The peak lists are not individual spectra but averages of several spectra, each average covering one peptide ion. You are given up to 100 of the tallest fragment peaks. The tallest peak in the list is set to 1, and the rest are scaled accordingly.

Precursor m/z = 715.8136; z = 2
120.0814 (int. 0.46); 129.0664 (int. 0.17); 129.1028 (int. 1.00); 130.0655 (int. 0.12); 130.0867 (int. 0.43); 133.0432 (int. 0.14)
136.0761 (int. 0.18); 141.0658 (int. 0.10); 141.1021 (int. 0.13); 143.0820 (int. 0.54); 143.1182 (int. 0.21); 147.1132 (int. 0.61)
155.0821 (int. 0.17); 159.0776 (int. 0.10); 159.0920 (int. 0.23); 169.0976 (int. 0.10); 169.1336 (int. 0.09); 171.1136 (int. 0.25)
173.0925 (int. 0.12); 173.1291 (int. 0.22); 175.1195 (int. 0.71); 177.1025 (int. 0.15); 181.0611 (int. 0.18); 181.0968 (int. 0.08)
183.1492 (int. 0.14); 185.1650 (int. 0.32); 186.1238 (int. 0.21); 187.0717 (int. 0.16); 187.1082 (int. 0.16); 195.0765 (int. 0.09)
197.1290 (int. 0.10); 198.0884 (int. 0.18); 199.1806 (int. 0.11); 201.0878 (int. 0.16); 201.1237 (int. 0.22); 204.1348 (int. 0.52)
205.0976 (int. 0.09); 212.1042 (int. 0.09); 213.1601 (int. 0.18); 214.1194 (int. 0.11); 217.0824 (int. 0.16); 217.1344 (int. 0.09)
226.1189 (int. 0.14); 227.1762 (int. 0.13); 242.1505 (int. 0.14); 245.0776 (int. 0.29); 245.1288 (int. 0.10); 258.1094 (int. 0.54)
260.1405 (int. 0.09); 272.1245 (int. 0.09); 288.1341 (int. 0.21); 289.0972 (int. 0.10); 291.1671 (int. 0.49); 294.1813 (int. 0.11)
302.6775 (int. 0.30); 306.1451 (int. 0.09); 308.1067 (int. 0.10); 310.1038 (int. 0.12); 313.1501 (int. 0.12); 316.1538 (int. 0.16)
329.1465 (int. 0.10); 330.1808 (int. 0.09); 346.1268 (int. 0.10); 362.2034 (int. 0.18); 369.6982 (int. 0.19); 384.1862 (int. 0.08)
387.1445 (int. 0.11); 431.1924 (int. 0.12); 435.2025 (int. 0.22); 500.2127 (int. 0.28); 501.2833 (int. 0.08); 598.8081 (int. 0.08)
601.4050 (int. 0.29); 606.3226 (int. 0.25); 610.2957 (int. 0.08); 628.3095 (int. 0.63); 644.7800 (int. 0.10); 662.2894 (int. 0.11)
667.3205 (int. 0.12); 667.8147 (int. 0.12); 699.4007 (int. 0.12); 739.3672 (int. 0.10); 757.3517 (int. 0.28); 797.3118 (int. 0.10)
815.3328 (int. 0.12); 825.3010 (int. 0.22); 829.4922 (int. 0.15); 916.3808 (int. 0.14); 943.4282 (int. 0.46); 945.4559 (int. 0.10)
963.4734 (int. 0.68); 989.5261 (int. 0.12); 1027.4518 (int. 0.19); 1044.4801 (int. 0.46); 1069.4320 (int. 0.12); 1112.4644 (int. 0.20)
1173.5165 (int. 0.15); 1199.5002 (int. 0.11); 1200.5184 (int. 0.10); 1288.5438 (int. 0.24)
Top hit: AADETWEPFASGK with a sodium ion in place of a proton (+21.982 Da); the site is not settled
Estimated confidence: 99%
Labelled peaks:
y1+: 147.11
y2+: 204.13
y3+: 291.17
y4+: 362.20
y6+: 606.32
y7+: 757.35
y8+: 943.43
y9+: 1044.48
y10+: 1173.52
y11+: 1288.54
y11++: 644.78
b2+: 143.08
b3+: 258.11
b4+: 387.14
b7+: 825.30
b9+: 1069.43
y1-H2O+: 129.10
y1-NH3+: 130.09
y2-H2O+: 186.12
y2-NH3+: 187.11
y9-NH3+: 1027.45
a7+: 797.31
internal FAS-H2O: 288.13
internal FAS: 306.15
internal DET: 346.13
immonium F: 120.08
immonium W: 159.09

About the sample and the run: The biological source of the sample is Escherichia coli. Fragment ions were generated by HCD.